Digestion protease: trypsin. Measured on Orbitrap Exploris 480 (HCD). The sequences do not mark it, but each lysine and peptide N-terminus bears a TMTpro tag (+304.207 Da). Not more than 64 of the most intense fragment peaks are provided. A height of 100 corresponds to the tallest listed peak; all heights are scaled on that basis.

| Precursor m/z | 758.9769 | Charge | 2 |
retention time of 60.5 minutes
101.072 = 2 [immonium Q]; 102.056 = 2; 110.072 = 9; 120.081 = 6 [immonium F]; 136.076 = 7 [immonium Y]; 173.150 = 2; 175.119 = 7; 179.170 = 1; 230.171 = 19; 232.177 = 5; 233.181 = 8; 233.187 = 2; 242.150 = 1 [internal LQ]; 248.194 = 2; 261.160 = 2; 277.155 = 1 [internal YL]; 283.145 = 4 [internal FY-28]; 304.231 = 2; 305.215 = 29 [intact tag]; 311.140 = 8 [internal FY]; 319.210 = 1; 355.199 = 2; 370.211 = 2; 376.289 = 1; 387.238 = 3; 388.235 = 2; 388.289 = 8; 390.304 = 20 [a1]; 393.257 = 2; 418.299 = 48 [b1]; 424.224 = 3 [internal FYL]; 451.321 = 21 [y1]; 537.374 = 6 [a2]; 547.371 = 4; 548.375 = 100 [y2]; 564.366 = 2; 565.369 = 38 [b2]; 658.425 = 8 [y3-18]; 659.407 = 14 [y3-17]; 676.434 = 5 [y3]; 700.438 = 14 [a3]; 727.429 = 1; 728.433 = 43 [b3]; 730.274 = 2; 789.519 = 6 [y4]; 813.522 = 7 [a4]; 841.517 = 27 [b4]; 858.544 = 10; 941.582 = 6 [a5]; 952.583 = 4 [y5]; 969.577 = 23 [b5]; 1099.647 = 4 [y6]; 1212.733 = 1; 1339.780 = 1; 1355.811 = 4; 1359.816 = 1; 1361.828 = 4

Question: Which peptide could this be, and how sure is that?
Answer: LFYLQPK
Match confidence: 0.99
Close rivals: none close